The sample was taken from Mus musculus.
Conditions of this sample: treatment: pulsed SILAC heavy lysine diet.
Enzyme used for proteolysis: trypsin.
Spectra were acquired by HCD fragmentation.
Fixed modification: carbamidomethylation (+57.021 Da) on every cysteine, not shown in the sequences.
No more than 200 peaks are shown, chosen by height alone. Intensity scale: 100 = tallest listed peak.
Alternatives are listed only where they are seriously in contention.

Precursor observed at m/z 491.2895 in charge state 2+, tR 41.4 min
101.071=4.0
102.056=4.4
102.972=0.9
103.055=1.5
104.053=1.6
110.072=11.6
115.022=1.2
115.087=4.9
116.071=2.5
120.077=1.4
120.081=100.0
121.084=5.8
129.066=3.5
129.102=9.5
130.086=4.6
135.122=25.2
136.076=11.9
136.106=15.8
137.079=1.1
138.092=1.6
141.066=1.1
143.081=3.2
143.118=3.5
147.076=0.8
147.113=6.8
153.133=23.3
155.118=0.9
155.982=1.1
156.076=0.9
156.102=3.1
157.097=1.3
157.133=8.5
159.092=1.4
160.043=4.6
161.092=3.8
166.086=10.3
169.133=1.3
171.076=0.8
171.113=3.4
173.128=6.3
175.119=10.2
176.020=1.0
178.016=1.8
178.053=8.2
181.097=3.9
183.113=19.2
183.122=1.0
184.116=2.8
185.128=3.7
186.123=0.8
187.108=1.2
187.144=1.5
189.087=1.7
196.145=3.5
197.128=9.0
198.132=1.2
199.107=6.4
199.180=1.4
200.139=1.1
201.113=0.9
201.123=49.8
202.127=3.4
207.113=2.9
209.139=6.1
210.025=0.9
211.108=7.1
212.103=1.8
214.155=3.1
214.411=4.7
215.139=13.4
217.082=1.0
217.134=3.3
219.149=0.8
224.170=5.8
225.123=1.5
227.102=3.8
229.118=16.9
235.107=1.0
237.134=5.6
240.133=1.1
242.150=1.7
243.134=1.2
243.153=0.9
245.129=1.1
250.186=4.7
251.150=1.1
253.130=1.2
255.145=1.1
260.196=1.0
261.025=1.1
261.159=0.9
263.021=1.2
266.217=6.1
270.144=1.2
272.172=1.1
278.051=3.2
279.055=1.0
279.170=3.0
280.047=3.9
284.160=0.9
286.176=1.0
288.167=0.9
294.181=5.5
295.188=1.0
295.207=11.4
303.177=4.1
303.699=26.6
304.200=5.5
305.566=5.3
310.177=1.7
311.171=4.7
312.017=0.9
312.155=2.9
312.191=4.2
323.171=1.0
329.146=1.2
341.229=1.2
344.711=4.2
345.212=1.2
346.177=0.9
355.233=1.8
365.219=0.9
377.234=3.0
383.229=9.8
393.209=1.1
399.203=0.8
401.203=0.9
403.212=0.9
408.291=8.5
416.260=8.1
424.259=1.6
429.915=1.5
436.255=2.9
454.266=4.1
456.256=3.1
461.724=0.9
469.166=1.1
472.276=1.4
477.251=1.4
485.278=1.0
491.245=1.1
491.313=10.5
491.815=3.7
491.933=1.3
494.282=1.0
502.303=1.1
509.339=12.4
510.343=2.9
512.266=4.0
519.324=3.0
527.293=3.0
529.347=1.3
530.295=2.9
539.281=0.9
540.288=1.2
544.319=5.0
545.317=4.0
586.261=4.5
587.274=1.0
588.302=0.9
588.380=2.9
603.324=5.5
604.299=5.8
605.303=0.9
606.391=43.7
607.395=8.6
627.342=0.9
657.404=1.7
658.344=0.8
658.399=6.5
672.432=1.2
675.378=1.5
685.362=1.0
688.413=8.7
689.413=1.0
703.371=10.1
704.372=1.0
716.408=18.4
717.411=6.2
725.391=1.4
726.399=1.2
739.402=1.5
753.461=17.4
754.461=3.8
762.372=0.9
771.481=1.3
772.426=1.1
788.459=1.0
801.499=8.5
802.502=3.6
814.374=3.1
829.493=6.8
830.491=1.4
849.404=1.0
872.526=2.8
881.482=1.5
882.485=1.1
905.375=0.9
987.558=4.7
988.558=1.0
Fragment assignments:
153.133 → y1+ +K[Label:13C(6)]
224.170 → y2+ +A
295.207 → y3+ +A
408.291 → y4+ +L
509.339 → y5+ +T
606.391 → y6+ +P
303.699 → y6++
753.461 → y7+ +F
377.234 → y7++
229.118 → b2+ +EV
135.122 → y1-H2O+
136.106 → y1-NH3+
588.380 → y6-H2O+
211.108 → b2-H2O+
102.056 → a1+
201.123 → a2+
115.087 → internal AA-CO
143.081 → internal AA
157.133 → internal LA-CO
171.113 → internal PT-CO
181.097 → internal PT-H2O
185.128 → internal LA
187.144 → internal TL-CO
197.128 → internal TL-H2O
199.107 → internal PT
215.139 → internal TL
217.134 → internal FP-CO
245.129 → internal FP
286.176 → internal TLA
294.181 → internal PTL-H2O
312.191 → internal PTL
346.177 → internal FPT
383.229 → internal PTLA
454.266 → internal PTLAA
120.081 → imm. F
121.084 → imm. F 13C
198.132 → internal TL-H2O 13C
202.127 → a2+ 13C
295.188 → internal PTL-H2O 13C
304.200 → y6++ 13C
510.343 → y5+ 13C
607.395 → y6+ 13C
754.461 → y7+ 13C
Likeliest peptide: EVFPTLAAK[Label:13C(6)] (almost certain)
Modifications: a heavy SILAC label on K9; Chemical formula: C40[13C]6H74N10O13; Theoretical neutral mass: 980.5638 Da; Precursor mass error: +0.6 ppm; Organism: Mus musculus; Precursor neutral mass: 980.564 Da; Residues the ladder does not order: E1-V2